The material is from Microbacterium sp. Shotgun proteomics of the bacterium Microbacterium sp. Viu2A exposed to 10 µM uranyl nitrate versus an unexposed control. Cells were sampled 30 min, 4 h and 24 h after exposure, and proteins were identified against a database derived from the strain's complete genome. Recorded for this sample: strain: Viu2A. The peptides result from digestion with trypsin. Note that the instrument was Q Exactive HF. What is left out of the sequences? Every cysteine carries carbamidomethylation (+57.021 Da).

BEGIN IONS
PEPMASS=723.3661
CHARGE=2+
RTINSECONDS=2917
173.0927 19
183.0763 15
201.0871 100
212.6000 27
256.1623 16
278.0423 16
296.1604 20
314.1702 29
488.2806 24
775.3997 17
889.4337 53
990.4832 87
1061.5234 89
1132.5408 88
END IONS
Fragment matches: 488.2806 y4, 775.3997 y7, 889.4337 y8, 990.4832 y9, 1061.5234 y10, 1132.5408 y11, 201.0871 b2, 314.1702 b3, 183.0763 b2-18, 296.1604 b3-18, 173.0927 a2
Suggested sequence: EALAATNTADLAER (99%)
Mods: none; Molecular formula: C59H100N18O24; Calculated monoisotopic mass: 1444.7158 Da; Error: +1.3 ppm; Intensity explained: 90%; Measured neutral mass: 1444.718 Da; Order not shown by the fragments: E1-A2, T8-D10, L11-R14